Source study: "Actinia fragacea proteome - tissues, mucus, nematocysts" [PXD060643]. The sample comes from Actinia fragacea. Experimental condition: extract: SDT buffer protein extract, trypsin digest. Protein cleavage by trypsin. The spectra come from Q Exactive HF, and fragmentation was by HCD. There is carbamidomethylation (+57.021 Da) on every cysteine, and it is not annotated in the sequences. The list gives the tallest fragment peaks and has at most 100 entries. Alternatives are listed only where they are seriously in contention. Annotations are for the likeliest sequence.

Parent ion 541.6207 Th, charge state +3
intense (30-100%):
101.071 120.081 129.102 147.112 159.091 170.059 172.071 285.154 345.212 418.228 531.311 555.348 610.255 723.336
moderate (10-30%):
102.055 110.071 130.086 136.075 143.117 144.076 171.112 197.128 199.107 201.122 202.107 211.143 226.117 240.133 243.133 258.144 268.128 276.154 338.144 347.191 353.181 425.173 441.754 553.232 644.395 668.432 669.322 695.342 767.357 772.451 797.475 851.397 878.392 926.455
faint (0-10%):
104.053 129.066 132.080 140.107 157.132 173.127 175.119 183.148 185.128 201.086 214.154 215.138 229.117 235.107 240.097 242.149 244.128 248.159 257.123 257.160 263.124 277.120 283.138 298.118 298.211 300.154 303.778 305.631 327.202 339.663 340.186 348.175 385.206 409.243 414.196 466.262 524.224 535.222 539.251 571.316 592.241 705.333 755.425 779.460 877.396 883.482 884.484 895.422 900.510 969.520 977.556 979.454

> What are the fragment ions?
101.071: imm. Q, 102.055: imm. E, 110.071: imm. H, 129.102: y1-H2O, 130.086: y1-NH3, 147.112: y1, 201.086: b2, 258.144: y2-H2O, 276.154: y2, 277.120: b5²⁺, 298.211: internal LLA, 305.631: b6²⁺, 338.144: b3, 347.191: y3, 385.206: internal LAAE, 418.228: y4, 425.173: b4, 441.754: y8-H2O²⁺, 531.311: y5, 535.222: b5-H2O, 553.232: b5, 592.241: b6-H2O, 610.255: b6, 644.395: y6, 695.342: a7, 705.333: b7-H2O, 723.336: b7, 755.425: y7-NH3, 772.451: y7, 851.397: b8, 883.482: y8-NH3, 884.484: y8-NH3 iso1, 900.510: y8, 979.454: b9

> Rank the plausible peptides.
1) [+42.0106]-ASHSQGIQQLLAAEK, probability 99%

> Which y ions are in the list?
y1, y2, y3, y4, y5, y6, y7 and y8.